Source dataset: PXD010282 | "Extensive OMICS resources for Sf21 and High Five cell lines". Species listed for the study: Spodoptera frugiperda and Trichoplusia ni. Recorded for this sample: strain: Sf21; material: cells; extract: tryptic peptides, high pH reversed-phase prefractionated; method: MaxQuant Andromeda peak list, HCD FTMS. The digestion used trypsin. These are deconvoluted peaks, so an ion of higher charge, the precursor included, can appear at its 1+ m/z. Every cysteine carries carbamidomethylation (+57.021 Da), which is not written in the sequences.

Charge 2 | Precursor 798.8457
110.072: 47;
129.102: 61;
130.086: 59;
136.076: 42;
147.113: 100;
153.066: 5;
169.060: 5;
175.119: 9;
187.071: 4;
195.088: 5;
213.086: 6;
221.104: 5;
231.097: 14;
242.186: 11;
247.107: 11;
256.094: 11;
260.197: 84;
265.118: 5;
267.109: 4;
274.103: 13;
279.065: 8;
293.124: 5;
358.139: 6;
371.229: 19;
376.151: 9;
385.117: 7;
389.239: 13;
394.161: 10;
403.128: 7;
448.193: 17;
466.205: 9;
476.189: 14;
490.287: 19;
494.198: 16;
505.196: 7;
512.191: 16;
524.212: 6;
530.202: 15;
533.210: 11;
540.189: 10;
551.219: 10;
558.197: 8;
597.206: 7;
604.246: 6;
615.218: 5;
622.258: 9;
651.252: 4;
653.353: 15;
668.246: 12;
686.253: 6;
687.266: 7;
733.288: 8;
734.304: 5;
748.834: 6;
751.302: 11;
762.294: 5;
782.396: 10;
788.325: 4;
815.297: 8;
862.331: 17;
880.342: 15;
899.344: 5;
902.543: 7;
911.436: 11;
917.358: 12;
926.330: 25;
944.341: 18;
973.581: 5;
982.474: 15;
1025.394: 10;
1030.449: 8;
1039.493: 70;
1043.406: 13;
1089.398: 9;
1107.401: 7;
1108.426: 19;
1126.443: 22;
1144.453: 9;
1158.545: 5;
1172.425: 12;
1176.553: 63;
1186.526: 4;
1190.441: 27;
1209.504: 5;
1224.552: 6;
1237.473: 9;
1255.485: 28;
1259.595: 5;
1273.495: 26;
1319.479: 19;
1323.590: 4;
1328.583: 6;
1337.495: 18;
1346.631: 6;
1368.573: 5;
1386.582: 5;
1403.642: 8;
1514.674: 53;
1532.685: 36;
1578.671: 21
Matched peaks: y1 147.113; y2 260.197; y9 1039.493; y10 1176.553; y1-H2O 129.102; y1-NH3 130.086; immonium H 110.072; immonium Y 136.076; b11-H2O 1190.441; b12-CH4SO 1273.495; b9-H2O 926.330; y3-H2O 371.229; y4 490.287; b12-H2O 1319.479; b12 1337.495; b9 944.341; b5-CH4SO 494.198; b9-CH4SO 880.342; y8 982.474; a5 530.202; y5 653.353; int TE 231.097; b3 274.103; y3 389.239; b10-CH4SO 1043.406; b7-H2O 668.246; b3-H2O 256.094; b8-CH4SO 751.302; y7 911.436; int YT-H2O 247.107; y2-H2O 242.186; y6 782.396; int EYT 394.161; b5-H2O 540.189; b6-CH4SO 551.219; b7-CH4SO 622.258; b10-H2O 1089.398; b11-CH4SO 1144.453; int EYT-H2O 376.151; y13-CH4SO 1403.642; b5 558.197; b8 815.297; b4-H2O 403.128; b10 1107.401; b6-H2O 597.206; int TE-H2O 213.086; b7 686.253; b13-CH4SO 1386.582; int HG 195.088; b2-H2O 169.060; int YT 265.118; b6 615.218; y10-H2O 1158.545; y11-CH4SO 1259.595; b2 187.071; y11 1323.590
Leading candidate: EGSM(ox)HGAEEYTEIK
Confidence: 99%
Competing matches: none found
Molecular formula: C66H101N17O27S | Monoisotopic mass: 1595.6774 Da | Bond coverage: 12 of 13 | Observed mass: 1595.677 Da | Order not shown by the fragments: E1-G2